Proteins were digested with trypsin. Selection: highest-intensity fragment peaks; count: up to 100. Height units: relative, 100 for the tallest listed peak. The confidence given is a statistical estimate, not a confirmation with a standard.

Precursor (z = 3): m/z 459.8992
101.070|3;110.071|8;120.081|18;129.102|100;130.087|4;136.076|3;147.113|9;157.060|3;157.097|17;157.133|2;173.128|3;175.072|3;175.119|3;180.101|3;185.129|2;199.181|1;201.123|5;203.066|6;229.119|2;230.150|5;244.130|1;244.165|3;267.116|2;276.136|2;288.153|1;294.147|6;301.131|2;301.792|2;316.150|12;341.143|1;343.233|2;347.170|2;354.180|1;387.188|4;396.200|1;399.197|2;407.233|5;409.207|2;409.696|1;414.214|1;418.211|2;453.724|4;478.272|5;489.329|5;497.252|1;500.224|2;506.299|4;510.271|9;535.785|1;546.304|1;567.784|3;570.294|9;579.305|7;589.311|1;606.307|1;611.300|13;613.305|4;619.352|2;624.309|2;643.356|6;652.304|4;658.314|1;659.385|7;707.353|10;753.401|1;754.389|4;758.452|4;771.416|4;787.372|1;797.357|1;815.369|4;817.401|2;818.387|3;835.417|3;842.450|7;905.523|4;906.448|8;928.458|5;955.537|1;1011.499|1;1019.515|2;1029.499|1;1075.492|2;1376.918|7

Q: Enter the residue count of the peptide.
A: 12 residues.

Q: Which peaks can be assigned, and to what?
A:
147.113 → y1
294.147 → y2
407.233 → y3
570.294 → y4
707.353 → y5
354.180 → y5^2
835.417 → y6
418.211 → y6^2
906.448 → y7
453.724 → y7^2
510.271 → y8^2
567.784 → y9^2
611.300 → y10^2
157.097 → b2
244.130 → b3
130.087 → y1-NH3
230.150 → y2-CH4SO
276.136 → y2-H2O
343.233 → y3-CH4SO
506.299 → y4-CH4SO
643.356 → y5-CH4SO
771.416 → y6-CH4SO
818.387 → y6-NH3
409.696 → y6-NH3^2
842.450 → y7-CH4SO
955.537 → y8-CH4SO
478.272 → y8-CH4SO^2
535.785 → y9-CH4SO^2
579.305 → y10-CH4SO^2
341.143 → b4-H2O
129.102 → a2
157.133 → int. LA-CO
175.072 → int. SD-CO
185.129 → int. LA
201.123 → int. DL-CO
203.066 → int. SD
229.119 → int. DL
301.131 → int. HY
316.150 → int. SDL
387.188 → int. SDLA
414.214 → int. HYL
500.224 → int. AQHY
101.070 → immonium Q
110.071 → immonium H
136.076 → immonium Y

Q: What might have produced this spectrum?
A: GVSDLAQHYLM[Oxidation]K
Conf.: 99%

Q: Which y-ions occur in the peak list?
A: y1, y2, y3, y4, y5, y6, y7, y8, y9 and y10.

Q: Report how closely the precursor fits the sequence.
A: With a calculated m/z of 459.8992, the error comes to 0.0 ppm.